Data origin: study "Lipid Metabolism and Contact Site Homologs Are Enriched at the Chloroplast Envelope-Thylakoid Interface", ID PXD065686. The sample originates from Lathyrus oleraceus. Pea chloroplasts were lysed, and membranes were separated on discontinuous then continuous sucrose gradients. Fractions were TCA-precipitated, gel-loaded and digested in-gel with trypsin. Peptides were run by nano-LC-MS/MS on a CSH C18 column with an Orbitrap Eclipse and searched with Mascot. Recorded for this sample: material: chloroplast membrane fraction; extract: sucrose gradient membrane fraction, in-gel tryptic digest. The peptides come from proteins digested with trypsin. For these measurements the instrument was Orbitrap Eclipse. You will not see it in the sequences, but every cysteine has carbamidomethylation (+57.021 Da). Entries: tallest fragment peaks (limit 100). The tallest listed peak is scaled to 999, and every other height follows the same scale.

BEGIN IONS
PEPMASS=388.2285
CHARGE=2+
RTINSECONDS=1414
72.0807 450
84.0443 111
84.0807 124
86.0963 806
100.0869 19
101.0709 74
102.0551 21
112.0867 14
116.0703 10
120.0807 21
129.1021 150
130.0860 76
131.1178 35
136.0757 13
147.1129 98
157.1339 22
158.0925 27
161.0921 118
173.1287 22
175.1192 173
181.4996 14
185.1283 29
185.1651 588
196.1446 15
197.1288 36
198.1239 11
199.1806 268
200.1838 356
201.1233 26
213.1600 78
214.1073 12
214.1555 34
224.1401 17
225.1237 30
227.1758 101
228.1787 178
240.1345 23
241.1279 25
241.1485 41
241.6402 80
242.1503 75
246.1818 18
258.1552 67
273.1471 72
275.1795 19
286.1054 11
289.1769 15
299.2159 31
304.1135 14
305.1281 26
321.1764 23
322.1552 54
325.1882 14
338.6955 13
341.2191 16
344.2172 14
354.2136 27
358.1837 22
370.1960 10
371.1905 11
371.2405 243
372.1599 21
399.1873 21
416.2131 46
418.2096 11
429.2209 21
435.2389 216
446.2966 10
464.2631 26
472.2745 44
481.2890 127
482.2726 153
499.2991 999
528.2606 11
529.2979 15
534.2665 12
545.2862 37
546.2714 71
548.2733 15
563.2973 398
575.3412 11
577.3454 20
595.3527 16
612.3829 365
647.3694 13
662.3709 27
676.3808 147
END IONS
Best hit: IAGVLM(ox)R, 99%
Elemental formula: C33H62N10O9S
Calculated monoisotopic mass: 774.4422 Da
Neutral mass: 774.442 Da
Order taken from the database: none
Identified fragments:
immonium L/I: 86.10
immonium V: 72.08
y3-CH4SO: 371.24
y3: 435.24
y1: 175.12
b3: 242.15
y2-CH4SO: 258.16
y2: 322.16
a3: 214.16
b2: 185.13
y6: 662.37
y1-NH3: 158.09
y2-NH3: 305.13
a2: 157.13
b3-H2O: 224.14
b4: 341.22
immonium R-NH3: 112.09
y3-NH3: 418.21